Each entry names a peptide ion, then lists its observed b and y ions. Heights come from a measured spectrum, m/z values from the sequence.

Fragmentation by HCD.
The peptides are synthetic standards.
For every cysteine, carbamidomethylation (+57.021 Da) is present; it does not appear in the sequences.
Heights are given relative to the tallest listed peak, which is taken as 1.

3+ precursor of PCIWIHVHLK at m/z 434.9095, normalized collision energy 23
932.547=0.23 y7
746.467=0.10 y6
670.338=0.20 b5
633.383=0.48 y5
603.334=1.00 y9++
578.808=0.30 b9++
557.254=0.31 b4
523.319=0.61 y8++
522.266=0.50 b8++
496.324=0.47 y4
466.777=0.17 y7++
453.736=0.10 b7++
404.202=0.42 b6++
397.256=0.30 y3
371.175=0.20 b3
317.195=0.39 y5++
260.197=0.23 y2
258.091=0.38 b2
147.113=0.65 y1

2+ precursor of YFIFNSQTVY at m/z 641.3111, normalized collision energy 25
1100.541=0.08 b9
1001.473=0.26 b8
971.483=0.02 y8
900.425=0.10 b7
772.366=0.12 b6
685.334=0.09 b5
571.292=0.04 b4
424.223=0.15 b3
382.197=0.02 y3
311.139=0.36 b2
281.150=0.19 y2
182.081=1.00 y1

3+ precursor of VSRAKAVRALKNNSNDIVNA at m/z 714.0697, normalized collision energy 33
969.056=0.26 b18++
919.521=0.35 b17++
863.982=0.16 y16++
862.979=1.00 b16++
805.466=0.09 b15++
748.444=0.02 b14++
704.928=0.06 b13++
647.907=0.03 b12++
590.885=0.04 b11++
526.838=0.09 b10++
470.296=0.02 b9++
434.777=0.03 b8++
343.209=0.02 b3
303.166=0.06 y3
204.098=0.22 y2
187.108=0.06 b2

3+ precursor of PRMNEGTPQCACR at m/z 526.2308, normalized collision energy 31
1011.468=0.01 b9
791.329=0.66 y6
786.356=0.39 b7
694.276=0.28 y5
685.309=0.26 b6
628.287=0.11 b5
566.217=0.50 y4
506.237=0.01 b9++
499.245=0.06 b4
446.692=0.02 y7++
442.208=0.03 b8++
406.187=0.15 y3
396.168=1.00 y6++
393.682=0.06 b7++
347.642=0.01 y5++
343.158=0.11 b6++
335.150=0.06 y2
314.647=0.05 b5++
283.612=0.03 y4++
254.161=0.04 b2
250.126=0.02 b4++
175.119=0.05 y1

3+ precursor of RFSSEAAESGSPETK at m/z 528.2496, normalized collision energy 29
1109.486=0.01 b11
1022.454=0.01 b10
976.458=0.01 y10
905.421=0.08 y9
878.400=0.24 b8
834.384=0.32 y8
749.358=0.71 b7
705.341=0.80 y7
678.321=1.00 b6
618.309=0.45 y6
607.283=0.62 b5
561.288=0.13 y5
483.220=0.03 b9++
478.241=0.06 b4
474.256=0.42 y4
439.704=0.05 b8++
391.209=0.02 b3
377.203=0.01 y3
375.182=0.11 b7++
353.174=0.04 y7++
339.664=0.12 b6++
304.145=0.03 b5++
281.148=0.02 y5++
248.160=0.15 y2
237.632=0.03 y4++
147.113=0.03 y1

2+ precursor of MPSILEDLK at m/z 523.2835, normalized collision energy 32
914.519=0.76 y8
817.467=0.68 y7
786.370=0.09 b7
730.435=0.19 y6
671.343=0.03 b6
617.350=0.34 y5
542.301=0.03 b5
504.266=0.12 y4
457.763=1.00 y8++
429.217=0.04 b4
375.224=0.08 y3
316.133=0.10 b3
260.197=0.52 y2
229.101=0.11 b2
147.113=0.15 y1

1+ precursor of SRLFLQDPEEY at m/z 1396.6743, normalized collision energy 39
1086.558=0.01 b9
860.462=1.00 b7
745.436=0.17 b6
617.377=0.08 b5
537.219=0.07 y4
357.224=0.07 b3
244.140=0.24 b2
182.081=0.04 y1